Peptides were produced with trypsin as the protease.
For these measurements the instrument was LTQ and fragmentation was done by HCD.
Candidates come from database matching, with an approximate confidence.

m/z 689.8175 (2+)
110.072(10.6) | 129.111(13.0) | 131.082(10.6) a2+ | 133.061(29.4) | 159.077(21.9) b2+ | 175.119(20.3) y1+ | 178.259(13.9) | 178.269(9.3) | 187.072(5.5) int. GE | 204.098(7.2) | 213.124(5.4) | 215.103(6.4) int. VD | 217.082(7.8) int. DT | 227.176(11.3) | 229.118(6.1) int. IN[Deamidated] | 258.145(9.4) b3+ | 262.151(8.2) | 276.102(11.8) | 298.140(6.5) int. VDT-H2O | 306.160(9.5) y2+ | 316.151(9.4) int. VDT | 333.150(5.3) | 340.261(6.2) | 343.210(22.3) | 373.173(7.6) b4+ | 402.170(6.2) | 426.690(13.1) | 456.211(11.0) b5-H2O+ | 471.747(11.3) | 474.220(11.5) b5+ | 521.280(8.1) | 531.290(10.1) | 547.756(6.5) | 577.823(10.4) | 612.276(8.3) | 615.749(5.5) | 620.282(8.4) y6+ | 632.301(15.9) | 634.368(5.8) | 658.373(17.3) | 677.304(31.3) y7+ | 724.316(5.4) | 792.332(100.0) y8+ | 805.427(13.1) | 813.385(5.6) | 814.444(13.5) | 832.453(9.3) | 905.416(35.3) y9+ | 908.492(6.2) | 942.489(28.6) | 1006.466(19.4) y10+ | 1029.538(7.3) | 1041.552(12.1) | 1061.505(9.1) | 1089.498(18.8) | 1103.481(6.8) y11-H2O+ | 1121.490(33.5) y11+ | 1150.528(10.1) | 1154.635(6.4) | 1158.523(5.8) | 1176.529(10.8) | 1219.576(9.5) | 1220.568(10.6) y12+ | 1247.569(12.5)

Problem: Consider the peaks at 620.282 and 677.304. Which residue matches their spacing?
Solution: It works out to 57.022, which fits glycine (G) (residue mass 57.021).

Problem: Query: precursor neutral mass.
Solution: From (m/z − 1.00728) × 2 we get 1377.620 Da.

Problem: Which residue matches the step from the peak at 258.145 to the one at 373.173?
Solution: Here the gap is 115.028, a match for aspartate (D) with its residue mass of 115.027.

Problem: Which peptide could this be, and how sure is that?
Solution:
- SAVDTIN[Deamidated]GGAGEMR [99%]

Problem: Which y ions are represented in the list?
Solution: y1, y2, y6, y7, y8, y9, y10, y11 and y12.

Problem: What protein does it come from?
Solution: Methyl-accepting chemotaxis protein (RHE_PD00096, Q8KL21), residues 376 to 389.

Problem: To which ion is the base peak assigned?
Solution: m/z 792.332 is assigned as y8+, that is, the last 8 residues (NGGAGEMR), charge 1+.